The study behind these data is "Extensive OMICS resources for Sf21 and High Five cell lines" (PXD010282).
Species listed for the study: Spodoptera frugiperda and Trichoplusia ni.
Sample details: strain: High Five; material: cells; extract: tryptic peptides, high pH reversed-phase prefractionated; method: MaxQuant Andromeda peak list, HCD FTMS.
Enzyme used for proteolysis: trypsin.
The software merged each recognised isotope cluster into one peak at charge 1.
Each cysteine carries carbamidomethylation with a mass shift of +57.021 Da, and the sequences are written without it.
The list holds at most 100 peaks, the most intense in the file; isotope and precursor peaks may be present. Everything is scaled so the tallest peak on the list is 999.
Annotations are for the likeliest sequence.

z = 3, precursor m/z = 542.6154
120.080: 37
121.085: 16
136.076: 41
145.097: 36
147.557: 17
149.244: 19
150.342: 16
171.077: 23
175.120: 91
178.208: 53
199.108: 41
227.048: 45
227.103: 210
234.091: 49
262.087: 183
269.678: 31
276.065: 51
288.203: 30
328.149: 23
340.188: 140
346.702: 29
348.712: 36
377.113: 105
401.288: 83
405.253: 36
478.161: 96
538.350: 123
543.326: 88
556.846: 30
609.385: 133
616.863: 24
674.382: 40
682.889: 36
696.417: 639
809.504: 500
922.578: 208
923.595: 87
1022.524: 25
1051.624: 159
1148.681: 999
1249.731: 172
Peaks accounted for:
m/z 175.120: y1
m/z 199.108: internal TP
m/z 227.103: internal PE
m/z 234.091: a2
m/z 262.087: b2
m/z 269.678: y4++
m/z 276.065: internal CD
m/z 288.203: y2
m/z 328.149: internal TPE
m/z 340.188: internal PEL
m/z 348.712: y6++
m/z 377.113: b3
m/z 401.288: y3
m/z 405.253: y7++
m/z 478.161: b4
m/z 538.350: y4
m/z 609.385: y5
m/z 682.889: y12++
m/z 696.417: y6
m/z 809.504: y7
m/z 922.578: y8
m/z 1051.624: y9
m/z 1148.681: y10
m/z 1249.731: y11
Rank 1: TCDTPELLSAHLLR
Match confidence: secure
Modifications: only the fixed ones
Calculated monoisotopic mass: 1624.8243 Da
Mass error: +0.0 ppm
Intensity explained: 87%
Backbone bonds with an ion: 12 of 13
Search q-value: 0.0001
Protein: GDNF-inducible zinc finger protein 1-like (LOC113495557, A0A7E5VP96)
Residues: 267-280